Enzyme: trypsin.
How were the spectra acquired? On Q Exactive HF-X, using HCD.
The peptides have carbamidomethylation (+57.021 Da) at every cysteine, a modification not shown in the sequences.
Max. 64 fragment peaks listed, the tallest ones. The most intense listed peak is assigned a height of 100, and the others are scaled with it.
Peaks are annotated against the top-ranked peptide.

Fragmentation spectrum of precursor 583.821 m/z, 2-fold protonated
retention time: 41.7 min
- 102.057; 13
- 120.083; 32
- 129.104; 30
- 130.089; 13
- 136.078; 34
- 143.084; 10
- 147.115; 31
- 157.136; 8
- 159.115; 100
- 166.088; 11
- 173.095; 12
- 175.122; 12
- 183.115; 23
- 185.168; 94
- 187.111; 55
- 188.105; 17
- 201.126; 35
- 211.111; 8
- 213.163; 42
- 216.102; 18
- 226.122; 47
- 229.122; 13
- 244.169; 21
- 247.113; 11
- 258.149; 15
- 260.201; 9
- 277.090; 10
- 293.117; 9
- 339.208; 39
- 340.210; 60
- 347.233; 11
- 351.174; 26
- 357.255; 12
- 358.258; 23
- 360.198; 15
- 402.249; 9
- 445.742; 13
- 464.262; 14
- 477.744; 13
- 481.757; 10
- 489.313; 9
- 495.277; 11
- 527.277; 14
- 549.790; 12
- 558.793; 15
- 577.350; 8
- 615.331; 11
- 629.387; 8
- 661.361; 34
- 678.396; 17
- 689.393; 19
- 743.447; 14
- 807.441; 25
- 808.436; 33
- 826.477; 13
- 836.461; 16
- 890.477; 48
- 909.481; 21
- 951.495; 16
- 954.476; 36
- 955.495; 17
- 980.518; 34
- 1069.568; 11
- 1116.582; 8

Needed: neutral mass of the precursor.
Evaluating 2 × (m/z − 1.00728) gives 1165.627 Da.

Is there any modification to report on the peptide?
Yes. Mods: oxidation on M3 and oxidation on M9.

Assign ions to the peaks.
185.168: a2+ | 890.477: y8-CH4SO+ | 213.163: b2+ | 954.476: y8+ | 147.115: y1+ | 129.104: y1-H2O+ | 351.174: y3+ | 807.441: y7+ | 678.396: y6+ | 360.198: b3+ | 527.277: y9++ | 464.262: y4+ | 445.742: y8-CH4SO++ | 477.744: y8++ | 130.089: y1-NH3+ | 102.057: Imm-E | 495.277: y9-CH4SO++ | 577.350: y5+

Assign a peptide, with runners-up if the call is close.
IVM[Oxidation]ETLLGM[Oxidation]K
How sure: very high
Not ruled out: none found
Further peaks fit a co-eluting peptide: SVATFGDSAALK, 2+, precursor 583.81. Ions: 187.111: b2+ | 258.149: b3+ | 260.201: y2+ | 489.313: y5+ | 661.361: y7+ | 808.436: y8+ | 909.481: y9+ | 980.518: y10+